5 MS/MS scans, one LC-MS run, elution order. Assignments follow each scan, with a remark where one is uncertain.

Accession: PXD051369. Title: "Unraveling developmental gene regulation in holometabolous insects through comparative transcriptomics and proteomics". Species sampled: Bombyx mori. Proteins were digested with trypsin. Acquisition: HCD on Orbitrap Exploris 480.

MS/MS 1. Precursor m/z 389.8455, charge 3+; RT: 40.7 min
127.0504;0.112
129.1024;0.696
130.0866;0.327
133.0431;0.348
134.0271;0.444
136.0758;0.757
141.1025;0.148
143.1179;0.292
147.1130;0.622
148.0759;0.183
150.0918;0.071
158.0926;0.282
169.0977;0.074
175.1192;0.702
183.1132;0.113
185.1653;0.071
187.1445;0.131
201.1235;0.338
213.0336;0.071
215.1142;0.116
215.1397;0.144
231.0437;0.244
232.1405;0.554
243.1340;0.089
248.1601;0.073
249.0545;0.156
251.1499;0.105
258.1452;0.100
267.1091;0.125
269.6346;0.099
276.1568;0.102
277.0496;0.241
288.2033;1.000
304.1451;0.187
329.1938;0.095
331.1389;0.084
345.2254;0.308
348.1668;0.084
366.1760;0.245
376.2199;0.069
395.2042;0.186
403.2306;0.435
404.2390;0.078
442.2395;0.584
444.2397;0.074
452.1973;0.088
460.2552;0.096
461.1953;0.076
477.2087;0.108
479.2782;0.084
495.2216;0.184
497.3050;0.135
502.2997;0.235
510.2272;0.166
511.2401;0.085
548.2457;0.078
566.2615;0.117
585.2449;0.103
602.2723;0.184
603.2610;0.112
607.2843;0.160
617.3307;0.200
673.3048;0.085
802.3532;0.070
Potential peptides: {"DLHEAC(cam)D(-h2o)LGR": "90%"}
Mods: carbamidomethylation on C6 and dehydration on D7; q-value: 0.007
Peak identities:
127.0504;0.112 = unassigned
129.1024;0.696 = unassigned
130.0866;0.327 = unassigned
133.0431;0.348 = immonium C(cam)
134.0271;0.444 = unassigned
136.0758;0.757 = unassigned
141.1025;0.148 = unassigned
143.1179;0.292 = unassigned
147.1130;0.622 = unassigned
148.0759;0.183 = unassigned
150.0918;0.071 = unassigned
158.0926;0.282 = y1-NH3
169.0977;0.074 = unassigned
175.1192;0.702 = y1
183.1132;0.113 = unassigned
185.1653;0.071 = unassigned
187.1445;0.131 = unassigned
201.1235;0.338 = a2
213.0336;0.071 = unassigned
215.1142;0.116 = y2-NH3
215.1397;0.144 = unassigned
231.0437;0.244 = unassigned
232.1405;0.554 = y2
243.1340;0.089 = unassigned
248.1601;0.073 = unassigned
249.0545;0.156 = unassigned
251.1499;0.105 = unassigned
258.1452;0.100 = unassigned
267.1091;0.125 = unassigned
269.6346;0.099 = unassigned
276.1568;0.102 = unassigned
277.0496;0.241 = unassigned
288.2033;1.000 = unassigned
304.1451;0.187 = unassigned
329.1938;0.095 = unassigned
331.1389;0.084 = unassigned
345.2254;0.308 = y3
348.1668;0.084 = b3-H2O
366.1760;0.245 = b3
376.2199;0.069 = unassigned
395.2042;0.186 = unassigned
403.2306;0.435 = unassigned
404.2390;0.078 = unassigned
442.2395;0.584 = y4
444.2397;0.074 = unassigned
452.1973;0.088 = unassigned
460.2552;0.096 = unassigned
461.1953;0.076 = unassigned
477.2087;0.108 = b4-H2O
479.2782;0.084 = unassigned
495.2216;0.184 = b4
497.3050;0.135 = unassigned
502.2997;0.235 = unassigned
510.2272;0.166 = unassigned
511.2401;0.085 = unassigned
548.2457;0.078 = b5-H2O
566.2615;0.117 = b5
585.2449;0.103 = y5-NH3
602.2723;0.184 = y5
603.2610;0.112 = unassigned
607.2843;0.160 = unassigned
617.3307;0.200 = unassigned
673.3048;0.085 = y6
802.3532;0.070 = y7

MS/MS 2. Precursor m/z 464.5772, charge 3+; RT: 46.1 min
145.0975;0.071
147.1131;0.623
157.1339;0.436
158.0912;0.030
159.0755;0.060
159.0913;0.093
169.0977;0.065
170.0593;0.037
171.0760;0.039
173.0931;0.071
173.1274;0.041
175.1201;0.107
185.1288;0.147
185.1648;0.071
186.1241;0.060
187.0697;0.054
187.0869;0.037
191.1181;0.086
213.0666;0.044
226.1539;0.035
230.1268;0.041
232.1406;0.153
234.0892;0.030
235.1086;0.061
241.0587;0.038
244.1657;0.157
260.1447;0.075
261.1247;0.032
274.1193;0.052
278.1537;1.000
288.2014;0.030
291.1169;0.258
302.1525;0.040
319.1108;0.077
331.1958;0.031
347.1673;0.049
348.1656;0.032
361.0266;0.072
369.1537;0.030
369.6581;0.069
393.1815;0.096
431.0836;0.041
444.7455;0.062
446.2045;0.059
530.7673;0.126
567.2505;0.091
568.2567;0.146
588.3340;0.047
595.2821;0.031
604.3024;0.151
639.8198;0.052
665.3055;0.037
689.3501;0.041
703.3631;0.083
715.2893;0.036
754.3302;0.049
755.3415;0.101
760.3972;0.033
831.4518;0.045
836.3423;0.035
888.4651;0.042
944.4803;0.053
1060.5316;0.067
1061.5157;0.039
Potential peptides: {"LAFGDGKDK(fo)TSPK": "55%", "LAFGDGKDKT(fo)SPK": "30%"}
Peak identities (best match):
145.0975;0.071 = unassigned
147.1131;0.623 = y1
157.1339;0.436 = a2
158.0912;0.030 = unassigned
159.0755;0.060 = unassigned
159.0913;0.093 = unassigned
169.0977;0.065 = unassigned
170.0593;0.037 = unassigned
171.0760;0.039 = unassigned
173.0931;0.071 = unassigned
173.1274;0.041 = unassigned
175.1201;0.107 = unassigned
185.1288;0.147 = b2
185.1648;0.071 = unassigned
186.1241;0.060 = unassigned
187.0697;0.054 = unassigned
187.0869;0.037 = unassigned
191.1181;0.086 = unassigned
213.0666;0.044 = unassigned
226.1539;0.035 = y2-H2O
230.1268;0.041 = unassigned
232.1406;0.153 = unassigned
234.0892;0.030 = unassigned
235.1086;0.061 = unassigned
241.0587;0.038 = unassigned
244.1657;0.157 = y2
260.1447;0.075 = unassigned
261.1247;0.032 = unassigned
274.1193;0.052 = unassigned
278.1537;1.000 = unassigned
288.2014;0.030 = unassigned
291.1169;0.258 = unassigned
302.1525;0.040 = unassigned
319.1108;0.077 = unassigned
331.1958;0.031 = y3
347.1673;0.049 = unassigned
348.1656;0.032 = unassigned
361.0266;0.072 = unassigned
369.1537;0.030 = unassigned
369.6581;0.069 = unassigned
393.1815;0.096 = unassigned
431.0836;0.041 = unassigned
444.7455;0.062 = y8²⁺
446.2045;0.059 = unassigned
530.7673;0.126 = y10²⁺
567.2505;0.091 = unassigned
568.2567;0.146 = unassigned
588.3340;0.047 = y5
595.2821;0.031 = unassigned
604.3024;0.151 = y11²⁺
639.8198;0.052 = y12²⁺
665.3055;0.037 = unassigned
689.3501;0.041 = unassigned
703.3631;0.083 = y6
715.2893;0.036 = unassigned
754.3302;0.049 = unassigned
755.3415;0.101 = unassigned
760.3972;0.033 = unassigned
831.4518;0.045 = y7
836.3423;0.035 = unassigned
888.4651;0.042 = y8
944.4803;0.053 = unassigned
1060.5316;0.067 = y10
1061.5157;0.039 = b10

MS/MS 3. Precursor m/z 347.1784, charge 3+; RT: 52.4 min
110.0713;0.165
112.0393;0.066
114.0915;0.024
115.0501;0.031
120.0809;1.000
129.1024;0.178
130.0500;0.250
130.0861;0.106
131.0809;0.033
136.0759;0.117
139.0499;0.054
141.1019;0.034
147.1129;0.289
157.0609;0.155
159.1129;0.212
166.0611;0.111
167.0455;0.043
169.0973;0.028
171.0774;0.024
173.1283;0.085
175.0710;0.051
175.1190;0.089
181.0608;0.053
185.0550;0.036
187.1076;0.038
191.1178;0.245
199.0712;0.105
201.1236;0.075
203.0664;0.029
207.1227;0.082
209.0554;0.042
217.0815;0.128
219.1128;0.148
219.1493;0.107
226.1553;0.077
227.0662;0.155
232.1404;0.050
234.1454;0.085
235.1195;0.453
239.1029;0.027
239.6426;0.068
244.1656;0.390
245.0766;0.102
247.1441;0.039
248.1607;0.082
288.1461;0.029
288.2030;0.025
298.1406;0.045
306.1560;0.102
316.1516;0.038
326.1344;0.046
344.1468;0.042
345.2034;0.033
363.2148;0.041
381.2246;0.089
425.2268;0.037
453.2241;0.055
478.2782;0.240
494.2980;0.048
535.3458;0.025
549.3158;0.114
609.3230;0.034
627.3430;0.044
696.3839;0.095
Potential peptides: {"(ac)-DSVFAPHPK": "85%"}
Mods: acetylation on the N-terminus; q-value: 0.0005
Peak identities:
110.0713;0.165 = immonium H
112.0393;0.066 = unassigned
114.0915;0.024 = unassigned
115.0501;0.031 = unassigned
120.0809;1.000 = immonium F
129.1024;0.178 = y1-H2O
130.0500;0.250 = a1
130.0861;0.106 = y1-NH3
131.0809;0.033 = unassigned
136.0759;0.117 = unassigned
139.0499;0.054 = unassigned
141.1019;0.034 = internal-AP-CO
147.1129;0.289 = y1
157.0609;0.155 = unassigned
159.1129;0.212 = internal-SV-CO
166.0611;0.111 = unassigned
167.0455;0.043 = unassigned
169.0973;0.028 = internal-AP
171.0774;0.024 = unassigned
173.1283;0.085 = unassigned
175.0710;0.051 = unassigned
175.1190;0.089 = unassigned
181.0608;0.053 = unassigned
185.0550;0.036 = unassigned
187.1076;0.038 = internal-SV
191.1178;0.245 = y3²⁺
199.0712;0.105 = unassigned
201.1236;0.075 = unassigned
203.0664;0.029 = unassigned
207.1227;0.082 = internal-PH-CO
209.0554;0.042 = unassigned
217.0815;0.128 = a2
219.1128;0.148 = internal-FA
219.1493;0.107 = internal-VF-CO
226.1553;0.077 = y2-H2O
227.0662;0.155 = b2-H2O
232.1404;0.050 = unassigned
234.1454;0.085 = unassigned
235.1195;0.453 = internal-PH
239.1029;0.027 = unassigned
239.6426;0.068 = y4²⁺
244.1656;0.390 = y2
245.0766;0.102 = b2
247.1441;0.039 = internal-VF
248.1607;0.082 = unassigned
288.1461;0.029 = unassigned
288.2030;0.025 = unassigned
298.1406;0.045 = unassigned
306.1560;0.102 = internal-APH
316.1516;0.038 = a3
326.1344;0.046 = b3-H2O
344.1468;0.042 = b3
345.2034;0.033 = unassigned
363.2148;0.041 = y3-H2O
381.2246;0.089 = y3
425.2268;0.037 = unassigned
453.2241;0.055 = internal-FAPH
478.2782;0.240 = y4
494.2980;0.048 = unassigned
535.3458;0.025 = unassigned
549.3158;0.114 = y5
609.3230;0.034 = unassigned
627.3430;0.044 = unassigned
696.3839;0.095 = y6

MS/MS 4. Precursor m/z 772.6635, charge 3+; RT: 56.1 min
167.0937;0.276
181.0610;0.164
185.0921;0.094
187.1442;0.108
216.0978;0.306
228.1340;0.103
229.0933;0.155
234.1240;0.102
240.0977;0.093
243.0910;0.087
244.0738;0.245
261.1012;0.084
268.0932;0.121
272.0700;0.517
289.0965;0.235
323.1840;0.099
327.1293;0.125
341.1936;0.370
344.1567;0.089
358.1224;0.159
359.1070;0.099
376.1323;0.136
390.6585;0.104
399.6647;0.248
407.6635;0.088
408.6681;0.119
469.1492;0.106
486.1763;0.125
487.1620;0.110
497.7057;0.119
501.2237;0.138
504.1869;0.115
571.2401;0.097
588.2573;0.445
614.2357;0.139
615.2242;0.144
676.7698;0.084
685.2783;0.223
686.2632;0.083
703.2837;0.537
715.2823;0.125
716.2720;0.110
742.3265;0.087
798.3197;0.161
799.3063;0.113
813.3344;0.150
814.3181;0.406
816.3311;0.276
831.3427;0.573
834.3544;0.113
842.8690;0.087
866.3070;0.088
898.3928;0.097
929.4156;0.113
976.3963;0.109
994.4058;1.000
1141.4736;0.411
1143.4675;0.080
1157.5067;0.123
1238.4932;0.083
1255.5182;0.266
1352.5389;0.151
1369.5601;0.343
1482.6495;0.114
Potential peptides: {"QC(cam)SQQTTLNNFYQDSC(cam)H(cam)K": "65%", "QC(cam)SQQTTLNNFYQDSC(cam)HK(cam)": "5%"}
Peak identities (best match):
167.0937;0.276 = unassigned
181.0610;0.164 = unassigned
185.0921;0.094 = unassigned
187.1442;0.108 = unassigned
216.0978;0.306 = internal-SQ
228.1340;0.103 = internal-LN
229.0933;0.155 = internal-NN
234.1240;0.102 = unassigned
240.0977;0.093 = unassigned
243.0910;0.087 = unassigned
244.0738;0.245 = unassigned
261.1012;0.084 = a2
268.0932;0.121 = unassigned
272.0700;0.517 = b2-NH3
289.0965;0.235 = b2
323.1840;0.099 = y2-H2O
327.1293;0.125 = unassigned
341.1936;0.370 = y2
344.1567;0.089 = internal-SQQ
358.1224;0.159 = b3-H2O
359.1070;0.099 = unassigned
376.1323;0.136 = b3
390.6585;0.104 = unassigned
399.6647;0.248 = unassigned
407.6635;0.088 = y6-NH3²⁺
408.6681;0.119 = unassigned
469.1492;0.106 = unassigned
486.1763;0.125 = b4-H2O
487.1620;0.110 = b4-NH3
497.7057;0.119 = y7²⁺
501.2237;0.138 = y3
504.1869;0.115 = b4
571.2401;0.097 = y8²⁺
588.2573;0.445 = y4
614.2357;0.139 = b5-H2O
615.2242;0.144 = b5-NH3
676.7698;0.084 = y10-NH3²⁺
685.2783;0.223 = y10²⁺
686.2632;0.083 = y5-NH3
703.2837;0.537 = y5
715.2823;0.125 = b6-H2O
716.2720;0.110 = b6-NH3
742.3265;0.087 = unassigned
798.3197;0.161 = unassigned
799.3063;0.113 = unassigned
813.3344;0.150 = y6-H2O
814.3181;0.406 = y6-NH3
816.3311;0.276 = b7-H2O
831.3427;0.573 = y6
834.3544;0.113 = unassigned
842.8690;0.087 = y13²⁺
866.3070;0.088 = unassigned
898.3928;0.097 = y14-NH3²⁺
929.4156;0.113 = b8-H2O
976.3963;0.109 = y7-H2O
994.4058;1.000 = y7
1141.4736;0.411 = y8
1143.4675;0.080 = unassigned
1157.5067;0.123 = b10-H2O
1238.4932;0.083 = y9-NH3
1255.5182;0.266 = y9
1352.5389;0.151 = y10-NH3
1369.5601;0.343 = y10
1482.6495;0.114 = y11

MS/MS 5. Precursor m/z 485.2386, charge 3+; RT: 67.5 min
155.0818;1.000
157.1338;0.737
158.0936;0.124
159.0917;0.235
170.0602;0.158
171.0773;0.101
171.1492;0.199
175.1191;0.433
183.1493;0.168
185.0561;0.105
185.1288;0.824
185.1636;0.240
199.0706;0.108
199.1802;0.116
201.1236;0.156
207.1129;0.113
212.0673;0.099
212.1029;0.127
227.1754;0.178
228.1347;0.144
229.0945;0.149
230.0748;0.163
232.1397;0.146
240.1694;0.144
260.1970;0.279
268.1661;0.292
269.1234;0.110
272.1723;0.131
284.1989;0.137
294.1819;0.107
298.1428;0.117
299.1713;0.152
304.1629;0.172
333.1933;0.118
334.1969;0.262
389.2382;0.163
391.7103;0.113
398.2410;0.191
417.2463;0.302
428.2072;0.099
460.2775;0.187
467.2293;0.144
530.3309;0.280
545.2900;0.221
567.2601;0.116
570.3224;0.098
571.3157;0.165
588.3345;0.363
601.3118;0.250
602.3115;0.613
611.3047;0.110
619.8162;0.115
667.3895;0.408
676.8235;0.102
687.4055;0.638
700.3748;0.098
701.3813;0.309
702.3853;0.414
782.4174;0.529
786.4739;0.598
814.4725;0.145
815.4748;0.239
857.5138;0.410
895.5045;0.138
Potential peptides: {"TNN(deam)NNIDHLLER": "40%", "TNNN(deam)NIDHLLER": "30%", "TNNNN(deam)IDHLLER": "20%", "TN(deam)NNNIDHLLER": "10%"}
Peak identities (best match):
155.0818;1.000 = unassigned
157.1338;0.737 = unassigned
158.0936;0.124 = y1-NH3
159.0917;0.235 = unassigned
170.0602;0.158 = unassigned
171.0773;0.101 = unassigned
171.1492;0.199 = unassigned
175.1191;0.433 = y1
183.1493;0.168 = unassigned
185.0561;0.105 = unassigned
185.1288;0.824 = unassigned
185.1636;0.240 = unassigned
199.0706;0.108 = b2-NH3
199.1802;0.116 = unassigned
201.1236;0.156 = unassigned
207.1129;0.113 = unassigned
212.0673;0.099 = unassigned
212.1029;0.127 = unassigned
227.1754;0.178 = unassigned
228.1347;0.144 = unassigned
229.0945;0.149 = unassigned
230.0748;0.163 = unassigned
232.1397;0.146 = unassigned
240.1694;0.144 = unassigned
260.1970;0.279 = unassigned
268.1661;0.292 = unassigned
269.1234;0.110 = unassigned
272.1723;0.131 = unassigned
284.1989;0.137 = unassigned
294.1819;0.107 = unassigned
298.1428;0.117 = unassigned
299.1713;0.152 = unassigned
304.1629;0.172 = y2
333.1933;0.118 = unassigned
334.1969;0.262 = y5²⁺
389.2382;0.163 = unassigned
391.7103;0.113 = y6²⁺
398.2410;0.191 = unassigned
417.2463;0.302 = y3
428.2072;0.099 = unassigned
460.2775;0.187 = unassigned
467.2293;0.144 = unassigned
530.3309;0.280 = y4
545.2900;0.221 = unassigned
567.2601;0.116 = b10-NH3²⁺
570.3224;0.098 = unassigned
571.3157;0.165 = unassigned
588.3345;0.363 = unassigned
601.3118;0.250 = unassigned
602.3115;0.613 = unassigned
611.3047;0.110 = y10-NH3²⁺
619.8162;0.115 = y10²⁺
667.3895;0.408 = y5
676.8235;0.102 = y11²⁺
687.4055;0.638 = unassigned
700.3748;0.098 = unassigned
701.3813;0.309 = unassigned
702.3853;0.414 = unassigned
782.4174;0.529 = y6
786.4739;0.598 = unassigned
814.4725;0.145 = unassigned
815.4748;0.239 = unassigned
857.5138;0.410 = unassigned
895.5045;0.138 = y7